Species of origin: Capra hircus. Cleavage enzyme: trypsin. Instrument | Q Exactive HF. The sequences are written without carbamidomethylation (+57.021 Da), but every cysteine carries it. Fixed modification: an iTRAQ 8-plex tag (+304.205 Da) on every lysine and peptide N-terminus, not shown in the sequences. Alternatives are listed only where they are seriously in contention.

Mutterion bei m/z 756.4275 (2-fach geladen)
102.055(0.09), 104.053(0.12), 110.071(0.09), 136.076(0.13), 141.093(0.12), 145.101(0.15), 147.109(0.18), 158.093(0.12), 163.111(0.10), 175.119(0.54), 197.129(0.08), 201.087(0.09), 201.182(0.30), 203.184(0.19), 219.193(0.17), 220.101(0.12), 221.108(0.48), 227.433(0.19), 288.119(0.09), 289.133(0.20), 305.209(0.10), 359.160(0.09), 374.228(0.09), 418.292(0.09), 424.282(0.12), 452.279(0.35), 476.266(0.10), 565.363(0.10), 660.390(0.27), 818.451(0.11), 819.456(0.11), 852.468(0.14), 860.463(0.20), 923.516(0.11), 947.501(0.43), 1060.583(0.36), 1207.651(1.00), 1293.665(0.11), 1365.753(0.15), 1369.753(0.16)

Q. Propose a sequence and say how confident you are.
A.
1. FLSAEAIGIMR: 99%

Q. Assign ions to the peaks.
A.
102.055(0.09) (Imm-E), 104.053(0.12) (Imm-M), 110.071(0.09) (?), 136.076(0.13) (?), 141.093(0.12) (?), 145.101(0.15) (?), 147.109(0.18) (?), 158.093(0.12) (y1-NH3+), 163.111(0.10) (?), 175.119(0.54) (y1+), 197.129(0.08) (?), 201.087(0.09) (int. AE), 201.182(0.30) (?), 203.184(0.19) (?), 219.193(0.17) (?), 220.101(0.12) (?), 221.108(0.48) (?), 227.433(0.19) (?), 288.119(0.09) (int. SAE), 289.133(0.20) (y2-NH3+), 305.209(0.10) (?), 359.160(0.09) (?), 374.228(0.09) (?), 418.292(0.09) (?), 424.282(0.12) (a1+), 452.279(0.35) (b1+), 476.266(0.10) (y4+), 565.363(0.10) (b2+), 660.390(0.27) (y6+), 818.451(0.11) (?), 819.456(0.11) (?), 852.468(0.14) (b5+), 860.463(0.20) (y8+), 923.516(0.11) (b6+), 947.501(0.43) (y9+), 1060.583(0.36) (y10+), 1207.651(1.00) (?), 1293.665(0.11) (?), 1365.753(0.15) (?), 1369.753(0.16) (?)

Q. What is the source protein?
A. Serine/threonine-protein kinase N1 (PKN1, A0A452DZ56), residues 845 to 855 (shared; other genes: 4).

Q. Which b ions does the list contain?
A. b1, b2, b5 and b6.

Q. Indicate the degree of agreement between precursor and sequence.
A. Computed m/z 756.4315, giving -5.3 ppm error.

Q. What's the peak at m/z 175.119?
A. The ion at m/z 175.119 is y1+, corresponding to the last residue (R), charge 1+.